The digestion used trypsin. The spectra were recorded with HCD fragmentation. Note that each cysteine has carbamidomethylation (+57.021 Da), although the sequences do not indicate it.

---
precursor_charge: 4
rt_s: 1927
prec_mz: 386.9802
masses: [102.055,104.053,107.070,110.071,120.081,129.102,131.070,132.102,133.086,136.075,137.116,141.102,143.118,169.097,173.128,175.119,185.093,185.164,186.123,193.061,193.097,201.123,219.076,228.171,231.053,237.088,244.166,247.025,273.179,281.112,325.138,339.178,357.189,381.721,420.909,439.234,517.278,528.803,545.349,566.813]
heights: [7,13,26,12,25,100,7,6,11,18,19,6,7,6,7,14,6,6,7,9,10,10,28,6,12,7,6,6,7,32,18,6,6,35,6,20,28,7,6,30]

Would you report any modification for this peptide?
Yes, this peptide has deamidation on N8.

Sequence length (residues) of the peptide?
15 residues.

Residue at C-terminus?
Arginine, symbol R.

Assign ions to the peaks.
y1 +R: 175.119
y7++: 381.721
y8++ +N[Deamidated]: 439.234
y10++ +GV: 517.278
y11++ +V: 566.813
y12+++ +K: 420.909
b2 +GK: 186.123
b2-NH3: 169.097
immonium F: 120.081

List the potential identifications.
GKVKVGVN[Deamidated]GFGRIGR
Estimated confidence: secure

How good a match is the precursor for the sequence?
m/z calculated: 386.9810. Resulting error: -1.9 ppm.